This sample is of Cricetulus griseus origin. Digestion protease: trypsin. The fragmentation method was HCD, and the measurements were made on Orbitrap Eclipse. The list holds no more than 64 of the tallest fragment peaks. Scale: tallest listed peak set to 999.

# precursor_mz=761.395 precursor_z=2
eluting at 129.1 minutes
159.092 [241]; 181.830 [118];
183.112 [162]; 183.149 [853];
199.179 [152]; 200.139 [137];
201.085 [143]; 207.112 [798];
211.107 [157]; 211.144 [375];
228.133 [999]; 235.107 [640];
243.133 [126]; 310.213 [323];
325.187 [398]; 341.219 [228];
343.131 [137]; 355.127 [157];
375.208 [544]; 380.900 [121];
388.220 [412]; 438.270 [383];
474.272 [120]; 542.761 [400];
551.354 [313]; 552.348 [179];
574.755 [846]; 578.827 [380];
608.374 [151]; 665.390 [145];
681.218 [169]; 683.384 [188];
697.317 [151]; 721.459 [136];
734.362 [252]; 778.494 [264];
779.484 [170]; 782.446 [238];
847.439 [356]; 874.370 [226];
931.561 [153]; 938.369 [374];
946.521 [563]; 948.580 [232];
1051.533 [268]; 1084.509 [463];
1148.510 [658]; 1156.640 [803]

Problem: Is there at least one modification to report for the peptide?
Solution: None to report.

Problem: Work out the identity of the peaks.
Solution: y(3) +PMK (375.208); y(4) +V (474.272); y(6) +EM (734.362); y(7) +L (847.439); y(8) +V (946.521); y(10) +PI (1156.640); y(10)++ (578.827); b(2) +SF (235.107); a(2) (207.112); internal PIV (310.213); internal PIVLEM (683.384)

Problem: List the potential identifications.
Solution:
- SFMPIVLEMVPMK (prob. 99%)

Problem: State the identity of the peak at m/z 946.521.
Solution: Assignment for m/z 946.521: y(8), i.e. the last 8 residues (VLEMVPMK), charge 1+.

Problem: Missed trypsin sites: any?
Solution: Zero.

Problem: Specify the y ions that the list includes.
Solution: y3, y4, y6, y7, y8 and y10.